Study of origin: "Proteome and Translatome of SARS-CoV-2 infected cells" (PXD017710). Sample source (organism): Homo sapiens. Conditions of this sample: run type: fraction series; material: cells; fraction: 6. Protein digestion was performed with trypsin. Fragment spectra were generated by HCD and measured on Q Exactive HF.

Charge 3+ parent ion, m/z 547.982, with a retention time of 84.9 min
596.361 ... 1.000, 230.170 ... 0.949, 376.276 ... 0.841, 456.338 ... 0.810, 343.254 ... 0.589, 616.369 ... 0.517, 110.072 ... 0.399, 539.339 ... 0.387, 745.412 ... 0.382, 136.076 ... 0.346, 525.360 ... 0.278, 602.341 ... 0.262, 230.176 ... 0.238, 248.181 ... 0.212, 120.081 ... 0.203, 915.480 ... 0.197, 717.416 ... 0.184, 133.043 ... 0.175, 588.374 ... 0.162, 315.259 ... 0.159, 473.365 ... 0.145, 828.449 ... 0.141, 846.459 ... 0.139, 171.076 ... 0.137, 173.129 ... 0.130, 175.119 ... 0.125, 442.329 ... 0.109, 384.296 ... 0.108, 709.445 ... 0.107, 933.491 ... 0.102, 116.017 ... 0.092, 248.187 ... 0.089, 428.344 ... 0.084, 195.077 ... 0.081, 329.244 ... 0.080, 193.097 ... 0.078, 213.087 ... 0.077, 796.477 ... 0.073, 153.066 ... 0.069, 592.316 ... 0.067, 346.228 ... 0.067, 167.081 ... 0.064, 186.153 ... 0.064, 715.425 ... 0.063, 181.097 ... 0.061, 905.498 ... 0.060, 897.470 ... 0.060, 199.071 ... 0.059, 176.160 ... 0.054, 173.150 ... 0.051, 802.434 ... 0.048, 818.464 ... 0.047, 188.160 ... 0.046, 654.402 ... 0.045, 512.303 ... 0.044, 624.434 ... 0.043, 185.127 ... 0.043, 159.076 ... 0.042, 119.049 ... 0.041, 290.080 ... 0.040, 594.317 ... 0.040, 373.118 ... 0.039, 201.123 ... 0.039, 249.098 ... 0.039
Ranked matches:
- (tmt)-LLC(cam)ETSLGYK(tmt): 0.99
PTMs: a TMT 6/10/11-plex tag on the N-terminus, carbamidomethylation on C3 and a TMT 6/10/11-plex tag on K10; Share of listed intensity explained: 66%; Cleavages seen: 9 of 9; Neutral mass: 1640.924 Da; Stretches of unproven order: none
Annotation:
596.361 ... 1.000 y3, 230.170 ... 0.949 tag ion, 376.276 ... 0.841 y1, 456.338 ... 0.810 b2, 343.254 ... 0.589 b1, 616.369 ... 0.517 b3, 110.072 ... 0.399 unassigned, 539.339 ... 0.387 y2, 745.412 ... 0.382 b4, 136.076 ... 0.346 imm. Y, 525.360 ... 0.278 unassigned, 602.341 ... 0.262 unassigned, 230.176 ... 0.238 unassigned, 248.181 ... 0.212 unassigned, 120.081 ... 0.203 unassigned, 915.480 ... 0.197 b6-18, 717.416 ... 0.184 a4, 133.043 ... 0.175 imm. C(cam), 588.374 ... 0.162 a3, 315.259 ... 0.159 a1, 473.365 ... 0.145 unassigned, 828.449 ... 0.141 b5-18, 846.459 ... 0.139 b5, 171.076 ... 0.137 unassigned, 173.129 ... 0.130 internal-SL-28, 175.119 ... 0.125 unassigned, 442.329 ... 0.109 unassigned, 384.296 ... 0.108 unassigned, 709.445 ... 0.107 y4, 933.491 ... 0.102 b6, 116.017 ... 0.092 unassigned, 248.187 ... 0.089 unassigned, 428.344 ... 0.084 a2, 195.077 ... 0.081 unassigned, 329.244 ... 0.080 unassigned, 193.097 ... 0.078 unassigned, 213.087 ... 0.077 unassigned, 796.477 ... 0.073 y5, 153.066 ... 0.069 unassigned, 592.316 ... 0.067 unassigned, 346.228 ... 0.067 unassigned, 167.081 ... 0.064 unassigned, 186.153 ... 0.064 unassigned, 715.425 ... 0.063 unassigned, 181.097 ... 0.061 unassigned, 905.498 ... 0.060 a6, 897.470 ... 0.060 unassigned, 199.071 ... 0.059 unassigned, 176.160 ... 0.054 unassigned, 173.150 ... 0.051 unassigned, 802.434 ... 0.048 unassigned, 818.464 ... 0.047 a5, 188.160 ... 0.046 unassigned, 654.402 ... 0.045 unassigned, 512.303 ... 0.044 unassigned, 624.434 ... 0.043 unassigned, 185.127 ... 0.043 unassigned, 159.076 ... 0.042 unassigned, 119.049 ... 0.041 unassigned, 290.080 ... 0.040 internal-C(cam)E, 594.317 ... 0.040 unassigned, 373.118 ... 0.039 unassigned, 201.123 ... 0.039 internal-SL, 249.098 ... 0.039 unassigned